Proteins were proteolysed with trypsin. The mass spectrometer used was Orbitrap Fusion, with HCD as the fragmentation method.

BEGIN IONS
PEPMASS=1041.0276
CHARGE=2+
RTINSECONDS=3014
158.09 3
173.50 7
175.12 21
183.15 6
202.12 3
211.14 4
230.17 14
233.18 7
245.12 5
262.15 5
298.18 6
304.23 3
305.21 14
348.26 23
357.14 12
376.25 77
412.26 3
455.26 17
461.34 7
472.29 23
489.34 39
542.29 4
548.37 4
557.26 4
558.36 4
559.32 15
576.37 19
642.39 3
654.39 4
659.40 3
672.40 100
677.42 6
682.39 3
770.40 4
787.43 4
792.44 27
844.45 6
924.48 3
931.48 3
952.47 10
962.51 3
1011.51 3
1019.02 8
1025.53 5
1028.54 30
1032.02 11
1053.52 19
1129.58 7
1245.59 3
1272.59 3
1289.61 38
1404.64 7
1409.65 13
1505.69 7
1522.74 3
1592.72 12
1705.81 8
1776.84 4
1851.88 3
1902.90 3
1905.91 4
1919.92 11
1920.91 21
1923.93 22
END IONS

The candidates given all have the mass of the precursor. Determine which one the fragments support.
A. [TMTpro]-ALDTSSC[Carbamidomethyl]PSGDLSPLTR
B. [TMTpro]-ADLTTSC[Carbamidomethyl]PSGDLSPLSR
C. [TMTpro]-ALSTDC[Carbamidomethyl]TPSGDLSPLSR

C fits best. Count the b and y ions that match: 7 for A, 14 for B and 24 for C.

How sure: near certain
What each peak is: 175.12 y(1) +R, 262.15 y(2) +S, 472.29 y(4) +PL, 559.32 y(5) +S, 672.40 y(6) +L, 787.43 y(7) +D, 844.45 y(8) +G, 931.48 y(9) +S, 1028.54 y(10) +P, 1129.58 y(11) +T, 1289.61 y(12) +C[Carbamidomethyl], 1404.64 y(13) +D, 1505.69 y(14) +T, 1592.72 y(15) +S, 1705.81 y(16) +L, 376.25 b(1) +[TMTpro]-A, 489.34 b(2) +L, 576.37 b(3) +S, 677.42 b(4) +T, 792.44 b(5) +D, 952.47 b(6) +C[Carbamidomethyl], 1053.52 b(7) +T, 1409.65 b(11), 1522.74 b(12) +L, 158.09 y(1)-NH3, 245.12 y(2)-NH3, 455.26 y(4)-NH3, 542.29 y(5)-NH3, 654.39 y(6)-H2O, 770.40 y(7)-NH3, 1011.51 y(10)-NH3, 1272.59 y(12)-NH3, 558.36 b(3)-H2O, 659.40 b(4)-H2O, 348.26 a(1), 461.34 a(2), 548.37 a(3), 924.48 a(6), 1025.53 a(7), 1032.02 precursor-H2O(2+), 183.15 int(PL-CO), 211.14 int(PL), 298.18 int(LSP), 357.14 int(PSGD), 557.26 int(PSGDLS), 305.21 tag ion